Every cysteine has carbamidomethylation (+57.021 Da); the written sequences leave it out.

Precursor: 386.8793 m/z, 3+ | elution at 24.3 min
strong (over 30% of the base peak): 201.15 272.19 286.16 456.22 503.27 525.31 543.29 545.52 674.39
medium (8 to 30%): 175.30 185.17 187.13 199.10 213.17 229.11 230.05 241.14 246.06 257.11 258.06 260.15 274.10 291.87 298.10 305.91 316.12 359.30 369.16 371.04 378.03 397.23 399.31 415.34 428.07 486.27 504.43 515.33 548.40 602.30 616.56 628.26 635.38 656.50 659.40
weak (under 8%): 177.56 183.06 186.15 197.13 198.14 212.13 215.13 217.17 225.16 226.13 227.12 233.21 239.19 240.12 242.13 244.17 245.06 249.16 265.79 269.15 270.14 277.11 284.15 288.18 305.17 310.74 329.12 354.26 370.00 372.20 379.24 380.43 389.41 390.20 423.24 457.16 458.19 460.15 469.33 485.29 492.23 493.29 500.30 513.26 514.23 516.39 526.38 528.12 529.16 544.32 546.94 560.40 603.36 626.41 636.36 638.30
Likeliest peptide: RELGSLDNVR
Posterior probability: 99%
Also possible: none found
Modifications: none | Elemental formula: C47H83N17O17 | Theoretical neutral mass: 1157.6153 Da | Mass error: +0.7 ppm | Matched intensity: 30% | Protein match: Biliverdin reductase A (Blvra, Q9CY64)
Peak identities:
175.30,y1
272.19,b5^2
274.10,y2
286.16,b2
399.31,b3
456.22,b4
457.16,b4 isotope
486.27,y4-NH3
503.27,y4
504.43,y4 isotope
543.29,b5
544.32,b5 isotope
656.50,b6

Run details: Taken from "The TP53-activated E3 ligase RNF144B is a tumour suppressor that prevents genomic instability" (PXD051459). Organism of origin: Mus musculus. The study asks which proteins the TP53 target E3 ubiquitin ligase RNF144B controls during suppression of transformation. Oncogene-expressing (E1A and HRas G12V) mouse embryonic fibroblasts carrying a control shRNA against Renilla luciferase or an shRNA against Rnf144b were compared by label-free steady-state proteomics in three biological replicates each. Sample details: material: oncogene-expressing (E1A, HRas G12V) mouse embryonic fibroblasts; genotype: Rnf144b knockdown (shRNA); medium: DMEM with 10% FBS. The digest was prepared with trypsin. Spectra from Orbitrap Eclipse, fragmentation method HCD. Low-resolution MS/MS; allow 0.5 m/z on fragment masses.